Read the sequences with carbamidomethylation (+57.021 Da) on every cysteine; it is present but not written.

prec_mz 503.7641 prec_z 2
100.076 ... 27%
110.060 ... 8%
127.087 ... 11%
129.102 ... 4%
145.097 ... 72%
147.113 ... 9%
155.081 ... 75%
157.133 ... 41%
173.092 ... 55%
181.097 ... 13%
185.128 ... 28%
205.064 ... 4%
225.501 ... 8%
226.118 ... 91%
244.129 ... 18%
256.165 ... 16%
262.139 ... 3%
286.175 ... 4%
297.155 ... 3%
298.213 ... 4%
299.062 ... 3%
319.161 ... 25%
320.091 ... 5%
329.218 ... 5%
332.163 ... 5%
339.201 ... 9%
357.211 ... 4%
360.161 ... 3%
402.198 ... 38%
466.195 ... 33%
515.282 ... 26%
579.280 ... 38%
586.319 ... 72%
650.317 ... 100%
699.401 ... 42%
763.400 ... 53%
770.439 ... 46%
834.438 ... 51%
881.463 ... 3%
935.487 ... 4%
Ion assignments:
129.102: y1-H2O
145.097: a2
147.113: y1
155.081: b2-H2O
157.133: int AL-CO
173.092: b2
185.128: int AL
205.064: int M[Oxidation]G
226.118: b3-H2O
244.129: b3
256.165: int ALA
262.139: y2
286.175: int TAL
298.213: int LAI
319.161: y3
320.091: int M[Oxidation]GD
329.218: a4
332.163: int AIM[Oxidation]
339.201: b4-H2O
357.211: b4
402.198: y4-CH4SO
466.195: y4
515.282: y5-CH4SO
579.280: y5
586.319: y6-CH4SO
650.317: y6
699.401: y7-CH4SO
763.400: y7
770.439: y8-CH4SO
834.438: y8
935.487: y9
Candidate sequences:
1. ATALAIM[Oxidation]GDK | 99%
Share of listed intensity explained: 93% | Cleavages seen: 9 of 9 | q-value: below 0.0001 | Protein's organism: Mus musculus | Neutral mass: 1005.514 Da | Residues whose order the peaks leave open: none

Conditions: The specimen is from Mus musculus. A biotinylated, photoreactive chemoproteomics probe mimicking the osteogenic oxysterol 20(S)-hydroxycholesterol was used to map its protein interactors in membranes of living mouse fibroblasts. Probe pulldowns with competition by 20(S)-hydroxycholesterol and related sterols were quantified by TMT multiplexing or label-free analysis. Recorded for this sample: strain: NIH3T3; material: cell lysate; extract: biotinylated 20(S)-hydroxycholesterol probe pulldown. Proteolysis: trypsin. Peptide fragmentation: HCD.